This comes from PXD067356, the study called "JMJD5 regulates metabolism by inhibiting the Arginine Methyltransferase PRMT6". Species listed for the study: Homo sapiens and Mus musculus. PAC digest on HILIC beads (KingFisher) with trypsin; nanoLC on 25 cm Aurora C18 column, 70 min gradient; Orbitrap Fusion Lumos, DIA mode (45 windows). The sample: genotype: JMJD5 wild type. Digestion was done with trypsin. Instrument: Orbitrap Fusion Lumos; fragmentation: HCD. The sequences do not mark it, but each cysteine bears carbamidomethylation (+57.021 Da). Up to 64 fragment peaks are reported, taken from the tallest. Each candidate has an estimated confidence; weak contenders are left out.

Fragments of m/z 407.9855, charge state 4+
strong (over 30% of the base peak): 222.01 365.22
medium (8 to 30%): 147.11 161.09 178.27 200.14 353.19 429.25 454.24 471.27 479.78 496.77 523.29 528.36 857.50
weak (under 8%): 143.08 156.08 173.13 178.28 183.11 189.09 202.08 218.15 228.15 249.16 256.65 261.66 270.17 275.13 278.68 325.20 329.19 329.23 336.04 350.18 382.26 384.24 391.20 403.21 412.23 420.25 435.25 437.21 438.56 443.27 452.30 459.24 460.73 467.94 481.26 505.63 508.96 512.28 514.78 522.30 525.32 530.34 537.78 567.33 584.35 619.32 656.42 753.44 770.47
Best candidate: NLRSISTSNQPRKK
Confidence in the match: near certain
Runners-up: nothing close
Chemical formula: C67H121N25O22; Mass error: +0.7 ppm; Matched intensity: 36%; Bonds covered: 11 of 13; Source protein: Centrosomal protein of 162 kDa (CEP162, Q5TB80); Species: Homo sapiens; Precursor neutral mass: 1627.913 Da; Residues the ladder does not order: P11-K13
Fragment ions:
523.29 y9++
528.36 y4
429.25 y7++
147.11 y1
471.27 b4
479.78 y8++
857.50 y7
454.24 b4-NH3
200.14 a2
584.35 b5
770.47 y6
656.42 y5
384.24 b3
382.26 int. PRK
514.78 y9-NH3++
467.94 y12+++
505.63 y13+++
753.44 y6-NH3
567.33 b5-NH3
420.25 y7-H2O++
443.27 a4